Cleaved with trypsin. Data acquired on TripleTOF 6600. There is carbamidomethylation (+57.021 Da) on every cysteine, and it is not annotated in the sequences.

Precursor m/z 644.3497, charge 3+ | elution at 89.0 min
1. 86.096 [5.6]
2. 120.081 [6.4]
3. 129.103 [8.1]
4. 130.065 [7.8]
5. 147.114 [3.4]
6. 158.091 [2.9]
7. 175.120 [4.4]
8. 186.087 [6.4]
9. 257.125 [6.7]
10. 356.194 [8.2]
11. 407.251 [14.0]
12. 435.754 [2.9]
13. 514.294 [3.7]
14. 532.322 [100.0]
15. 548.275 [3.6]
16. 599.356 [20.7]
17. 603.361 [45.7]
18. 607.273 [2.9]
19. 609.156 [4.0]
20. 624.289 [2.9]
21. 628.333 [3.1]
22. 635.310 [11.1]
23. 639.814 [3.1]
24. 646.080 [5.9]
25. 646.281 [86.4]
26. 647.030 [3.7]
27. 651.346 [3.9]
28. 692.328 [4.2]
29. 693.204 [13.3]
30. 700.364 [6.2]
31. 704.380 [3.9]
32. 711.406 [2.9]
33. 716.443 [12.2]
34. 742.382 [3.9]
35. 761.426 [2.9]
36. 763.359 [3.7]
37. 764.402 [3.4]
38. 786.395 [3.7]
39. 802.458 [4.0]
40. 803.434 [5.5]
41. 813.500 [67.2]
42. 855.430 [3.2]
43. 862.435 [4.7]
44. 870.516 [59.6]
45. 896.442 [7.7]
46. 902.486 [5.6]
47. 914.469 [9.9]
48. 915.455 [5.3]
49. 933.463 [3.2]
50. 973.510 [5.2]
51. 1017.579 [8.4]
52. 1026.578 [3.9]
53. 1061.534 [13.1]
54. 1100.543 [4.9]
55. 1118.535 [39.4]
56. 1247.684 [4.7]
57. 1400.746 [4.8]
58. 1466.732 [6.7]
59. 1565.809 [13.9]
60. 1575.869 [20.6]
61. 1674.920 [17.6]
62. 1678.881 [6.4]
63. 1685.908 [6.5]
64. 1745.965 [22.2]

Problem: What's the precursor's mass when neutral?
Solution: That works out to 1930.027 Da: (m/z − 1.00728) × 3.

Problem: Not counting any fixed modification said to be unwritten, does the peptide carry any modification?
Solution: No reportable modification.

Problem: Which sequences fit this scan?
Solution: NAAVAKEETFGPLAPLFR
ID confidence: confident
Close rivals: n/a

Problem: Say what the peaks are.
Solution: 86.10 = imm. L/I | 120.08 = imm. F | 158.09 = a2 | 175.12 = y1 | 186.09 = b2 | 257.13 = b3 | 356.19 = b4 | 407.25 = y7^2 | 532.32 = y4 | 603.36 = y5 | 700.36 = b14^2 | 716.44 = y6 | 813.50 = y7 | 870.52 = y8 | 896.44 = b9-H2O | 914.47 = b9 | 1017.58 = y9 | 1061.53 = b10 | 1100.54 = b11-H2O | 1118.54 = b11 | 1247.68 = y11 | 1575.87 = y14 | 1674.92 = y15 | 1745.97 = y16

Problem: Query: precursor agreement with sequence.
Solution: The calculated value is m/z 644.3510, and the resulting error is -2.1 ppm.